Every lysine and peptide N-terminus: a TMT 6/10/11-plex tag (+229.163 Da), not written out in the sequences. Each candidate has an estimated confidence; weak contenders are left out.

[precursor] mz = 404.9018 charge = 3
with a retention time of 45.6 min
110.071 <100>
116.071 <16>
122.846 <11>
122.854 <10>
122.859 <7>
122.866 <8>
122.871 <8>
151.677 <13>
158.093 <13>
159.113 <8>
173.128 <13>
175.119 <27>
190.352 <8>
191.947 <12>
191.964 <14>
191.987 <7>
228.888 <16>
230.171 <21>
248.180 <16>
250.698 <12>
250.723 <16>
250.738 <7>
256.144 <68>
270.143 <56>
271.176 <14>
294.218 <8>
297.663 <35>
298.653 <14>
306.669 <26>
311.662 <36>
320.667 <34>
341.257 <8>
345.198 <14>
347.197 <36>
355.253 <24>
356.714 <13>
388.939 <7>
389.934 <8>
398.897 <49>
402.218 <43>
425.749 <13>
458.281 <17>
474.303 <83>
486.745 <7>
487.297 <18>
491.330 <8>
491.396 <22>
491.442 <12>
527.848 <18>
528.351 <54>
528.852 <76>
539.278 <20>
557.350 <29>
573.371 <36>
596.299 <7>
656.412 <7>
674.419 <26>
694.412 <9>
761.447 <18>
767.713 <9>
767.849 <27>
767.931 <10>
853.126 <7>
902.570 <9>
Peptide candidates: {"N(deam)GHTVSVLR": "firm"}
Mods: deamidation on N1
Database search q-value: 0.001
Source protein: DUF2969 domain-containing protein (BWR10_05550, A0A0D6U721)
Measured neutral mass: 1211.684 Da
Ion assignments: 175.12 = y_1; 474.30 = y_4; 573.37 = y_5; 674.42 = y_6; 345.20 = b_1; 402.22 = b_2; 539.28 = b_3; 270.14 = b_3++; 320.67 = b_4++; 158.09 = y_1-NH3; 271.18 = y_2-NH3; 656.41 = y_6-H2O; 425.75 = y_8-H2O++; 311.66 = b_4-H2O++; 398.90 = prec-H2O+++; 110.07 = immonium H; 230.17 = tag ion

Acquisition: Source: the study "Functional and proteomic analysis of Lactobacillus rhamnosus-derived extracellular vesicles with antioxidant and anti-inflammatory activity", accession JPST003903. The sample was obtained from Lacticaseibacillus rhamnosus. The digesting enzyme was trypsin. Ion dissociation was performed by HCD.